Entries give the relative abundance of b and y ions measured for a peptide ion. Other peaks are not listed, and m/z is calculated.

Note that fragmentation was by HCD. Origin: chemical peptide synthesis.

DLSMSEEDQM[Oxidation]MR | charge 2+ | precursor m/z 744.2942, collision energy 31
175.119 <76> (y1); 229.118 <98> (b2); 306.159 <3> (y2); 316.150 <100> (b3);
447.191 <9> (b4); 453.195 <12> (y3); 521.202 <3> (y8 2+); 534.223 <8> (b5);
581.253 <37> (y4); 630.239 <4> (y10 2+); 696.280 <31> (y5); 825.323 <41> (y6);
954.366 <24> (y7); 1041.398 <83> (y8); 1172.438 <13> (y9); 1259.470 <21> (y10);
1313.469 <2> (b11)

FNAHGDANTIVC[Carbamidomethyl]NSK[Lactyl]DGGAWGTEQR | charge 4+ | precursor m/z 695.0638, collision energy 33
175.119 <23> (y1); 262.119 <3> (b2); 303.178 <33> (y2); 388.688 <5> (y6 2+);
414.175 <3> (b8 2+); 432.220 <19> (y3); 464.699 <19> (b9 2+); 470.215 <10> (b4);
527.236 <4> (b5); 533.268 <29> (y4); 590.289 <100> (y5); 642.263 <5> (b6);
713.300 <13> (b7); 776.369 <61> (y6); 827.343 <22> (b8); 868.379 <6> (b24 3+);
904.427 <10> (y8); 928.391 <54> (b9); 961.449 <28> (y9); 975.952 <14> (y17 2+);
1032.974 <3> (y18 2+); 1041.475 <29> (b10); 1076.476 <34> (y10); 1140.543 <30> (b11);
1276.592 <9> (y11); 1363.624 <6> (y12); 1477.667 <3> (y13)

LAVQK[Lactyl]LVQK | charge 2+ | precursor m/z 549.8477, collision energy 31
147.113 <34> (y1); 185.128 <100> (b2); 244.166 <4> (y4 2+); 275.171 <24> (y2);
284.197 <12> (b3); 374.240 <14> (y3); 408.253 <11> (y6 2+); 412.255 <5> (b4);
457.787 <8> (y7 2+); 487.324 <15> (y4); 493.306 <1> (y8 2+); 612.372 <10> (b5);
687.440 <46> (y5); 725.456 <2> (b6); 815.499 <34> (y6); 824.524 <2> (b7);
914.567 <38> (y7); 985.604 <22> (y8)

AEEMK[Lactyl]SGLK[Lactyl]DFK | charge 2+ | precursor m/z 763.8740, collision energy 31
147.113 <24> (y1); 201.087 <66> (b2); 294.181 <31> (y2); 330.130 <60> (b3);
409.208 <11> (y3); 461.170 <19> (b4); 533.793 <3> (y8 2+); 599.313 <10> (y9 2+);
609.324 <14> (y4); 661.286 <2> (b5); 663.834 <3> (y10 2+); 722.408 <5> (y5);
728.355 <4> (y11 2+); 779.430 <38> (y6); 805.340 <6> (b7); 866.462 <100> (y7);
1066.578 <30> (y8); 1118.540 <1> (b9); 1197.618 <25> (y9); 1326.661 <8> (y10)